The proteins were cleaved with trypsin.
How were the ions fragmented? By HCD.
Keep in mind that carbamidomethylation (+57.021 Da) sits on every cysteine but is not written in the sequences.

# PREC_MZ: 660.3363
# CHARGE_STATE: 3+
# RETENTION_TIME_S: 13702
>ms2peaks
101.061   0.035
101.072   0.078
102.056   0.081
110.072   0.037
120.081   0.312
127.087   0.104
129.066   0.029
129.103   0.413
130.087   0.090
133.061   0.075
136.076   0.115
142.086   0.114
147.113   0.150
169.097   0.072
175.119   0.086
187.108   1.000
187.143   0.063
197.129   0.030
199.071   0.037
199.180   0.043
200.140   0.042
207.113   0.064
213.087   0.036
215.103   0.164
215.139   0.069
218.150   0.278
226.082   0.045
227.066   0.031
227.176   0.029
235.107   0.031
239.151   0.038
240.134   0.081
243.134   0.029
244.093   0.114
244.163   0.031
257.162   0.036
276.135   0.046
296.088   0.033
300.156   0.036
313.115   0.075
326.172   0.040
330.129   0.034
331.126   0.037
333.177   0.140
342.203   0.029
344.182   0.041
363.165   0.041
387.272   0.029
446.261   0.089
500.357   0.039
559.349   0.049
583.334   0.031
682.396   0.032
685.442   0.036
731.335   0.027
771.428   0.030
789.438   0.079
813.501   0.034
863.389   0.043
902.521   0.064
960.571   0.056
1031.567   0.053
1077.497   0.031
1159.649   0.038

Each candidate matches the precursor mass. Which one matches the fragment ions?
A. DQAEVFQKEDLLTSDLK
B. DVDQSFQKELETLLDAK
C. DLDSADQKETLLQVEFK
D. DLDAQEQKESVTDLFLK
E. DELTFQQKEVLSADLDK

DVDQSFQKELETLLDAK, candidate B. Ion types: b and y; matched: 2 for A, 11 for B, 1 for C, 1 for D and 1 for E.

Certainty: secure, 99%
Identified fragments: 147.113 = y1 | 218.150 = y2 | 333.177 = y3 | 446.261 = y4 | 559.349 = y5 | 789.438 = y7 | 902.521 = y8 | 1031.567 = y9 | 1159.649 = y10 | 215.103 = b2 | 330.129 = b3 | 129.103 = y1-H2O | 130.087 = y1-NH3 | 200.140 = y2-H2O | 771.428 = y7-H2O | 187.108 = a2 | 187.143 = int TL-CO | 197.129 = int TL-H2O | 199.180 = int LL-CO | 207.113 = int SF-CO | 215.139 = int TL | 227.176 = int LL | 235.107 = int SF | 243.134 = int EL | 244.093 = int DQ | 257.162 = int QK | 276.135 = int FQ | 300.156 = int LDA | 313.115 = int DQS-H2O | 326.172 = int LET-H2O | 331.126 = int DQS | 342.203 = int LLD | 344.182 = int LET | 363.165 = int QSF | 101.072 = Q immonium | 102.056 = E immonium | 120.081 = F immonium